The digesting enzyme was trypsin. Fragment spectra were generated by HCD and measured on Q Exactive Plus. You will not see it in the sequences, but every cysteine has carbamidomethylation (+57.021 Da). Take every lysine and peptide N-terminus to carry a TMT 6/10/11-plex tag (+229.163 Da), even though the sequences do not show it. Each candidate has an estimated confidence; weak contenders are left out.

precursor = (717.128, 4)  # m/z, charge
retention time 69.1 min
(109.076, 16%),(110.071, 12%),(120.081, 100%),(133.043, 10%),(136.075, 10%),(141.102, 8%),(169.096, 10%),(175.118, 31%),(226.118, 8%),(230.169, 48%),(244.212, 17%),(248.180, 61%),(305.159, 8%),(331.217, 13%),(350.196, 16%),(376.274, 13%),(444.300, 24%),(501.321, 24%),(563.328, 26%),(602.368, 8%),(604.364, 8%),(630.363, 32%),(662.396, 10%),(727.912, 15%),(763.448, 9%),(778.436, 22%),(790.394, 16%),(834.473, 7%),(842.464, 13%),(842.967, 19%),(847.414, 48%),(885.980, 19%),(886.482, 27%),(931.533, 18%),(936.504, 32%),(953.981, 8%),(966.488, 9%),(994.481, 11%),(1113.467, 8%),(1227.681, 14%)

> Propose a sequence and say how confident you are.
TLGECGFTSQTARPQAPATVGLAFR [0.99]

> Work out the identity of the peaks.
120.081 -> F immonium, 847.414 -> b6, 230.169 -> intact tag, 936.504 -> y18(2+), 630.363 -> b4, 175.118 -> y1, 886.482 -> y17(2+) M+1, 563.328 -> y5, 444.300 -> b2, 501.321 -> b3, 778.436 -> y15(2+), 842.967 -> y16(2+) M+1, 885.980 -> y17(2+), 931.533 -> y9, 790.394 -> b5, 727.912 -> y14(2+), 1227.681 -> y12, 331.217 -> b1, 842.464 -> y16(2+), 994.481 -> b7, 133.043 -> C(cam) immonium, 169.096 -> internal AP, 662.396 -> y6, 763.448 -> y7, 966.488 -> a7, 226.118 -> internal PQ, 305.159 -> y2-17, 141.102 -> internal AP-28, 602.368 -> a4, 834.473 -> y8

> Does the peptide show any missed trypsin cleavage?
Zero missed sites.